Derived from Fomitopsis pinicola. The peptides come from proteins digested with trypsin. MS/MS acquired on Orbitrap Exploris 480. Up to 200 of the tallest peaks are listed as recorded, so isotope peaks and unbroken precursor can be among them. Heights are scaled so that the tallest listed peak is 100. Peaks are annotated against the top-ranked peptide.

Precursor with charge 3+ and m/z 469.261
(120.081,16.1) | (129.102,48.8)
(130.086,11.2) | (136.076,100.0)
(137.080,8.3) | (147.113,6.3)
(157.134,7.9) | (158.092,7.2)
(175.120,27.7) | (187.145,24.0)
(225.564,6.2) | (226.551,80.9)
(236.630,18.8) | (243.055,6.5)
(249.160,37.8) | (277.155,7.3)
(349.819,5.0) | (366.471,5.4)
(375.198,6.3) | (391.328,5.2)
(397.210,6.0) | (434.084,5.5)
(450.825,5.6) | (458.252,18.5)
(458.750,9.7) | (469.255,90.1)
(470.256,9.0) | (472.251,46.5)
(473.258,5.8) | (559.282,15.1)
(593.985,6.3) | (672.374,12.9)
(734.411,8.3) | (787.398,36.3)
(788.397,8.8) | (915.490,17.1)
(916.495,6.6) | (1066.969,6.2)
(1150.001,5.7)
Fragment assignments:
immonium Y 136.08
immonium Y M+1 137.08
y1-NH3 158.09
y1 175.12
y4++ 236.63
a2 249.16
b2 277.16
y3 375.20
y8++ 458.25
y8++ M+1 458.75
y4 472.25
y4 M+1 473.26
y5 559.28
y6 672.37
b6 734.41
y7 787.40
y7 M+1 788.40
y8 915.49
y8 M+1 916.50
Suggested sequence: YLTIKDLSPAER
Certainty: firm
Formula: C63H104N16O20
Intensity explained: 53%
Backbone bonds with an ion: 8 of 11
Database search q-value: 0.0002